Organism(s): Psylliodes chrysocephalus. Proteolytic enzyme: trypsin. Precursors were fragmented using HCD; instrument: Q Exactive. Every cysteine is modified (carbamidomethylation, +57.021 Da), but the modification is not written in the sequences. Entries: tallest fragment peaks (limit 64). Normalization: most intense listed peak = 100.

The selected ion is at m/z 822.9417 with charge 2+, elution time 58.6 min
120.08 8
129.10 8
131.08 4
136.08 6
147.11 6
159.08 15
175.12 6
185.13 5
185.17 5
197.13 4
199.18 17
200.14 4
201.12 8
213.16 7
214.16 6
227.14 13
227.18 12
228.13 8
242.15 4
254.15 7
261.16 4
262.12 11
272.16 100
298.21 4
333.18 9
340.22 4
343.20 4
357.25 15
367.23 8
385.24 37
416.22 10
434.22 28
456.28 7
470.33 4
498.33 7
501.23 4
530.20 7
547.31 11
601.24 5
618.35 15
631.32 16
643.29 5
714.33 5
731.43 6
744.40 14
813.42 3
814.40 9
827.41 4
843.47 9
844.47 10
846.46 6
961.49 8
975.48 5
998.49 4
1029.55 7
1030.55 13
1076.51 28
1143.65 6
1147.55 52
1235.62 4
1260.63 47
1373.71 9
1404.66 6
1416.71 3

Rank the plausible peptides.
SALILADDDIAITGEK (99%)

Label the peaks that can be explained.
y1 = 147.11, y3 = 333.18, y4 = 434.22, y5 = 547.31, y6 = 618.35, y7 = 731.43, y9 = 961.49, y10 = 1076.51, y11 = 1147.55, y12 = 1260.63, y13 = 1373.71, b2 = 159.08, b3 = 272.16, b4 = 385.24, b5 = 498.33, y1-18 = 129.10, b3-18 = 254.15, b4-18 = 367.23, a2 = 131.08, a4 = 357.25, a5 = 470.33, internal AL = 185.13, internal LI-28 = 199.18, internal LI = 227.18, internal ALI = 298.21, internal AITG = 343.20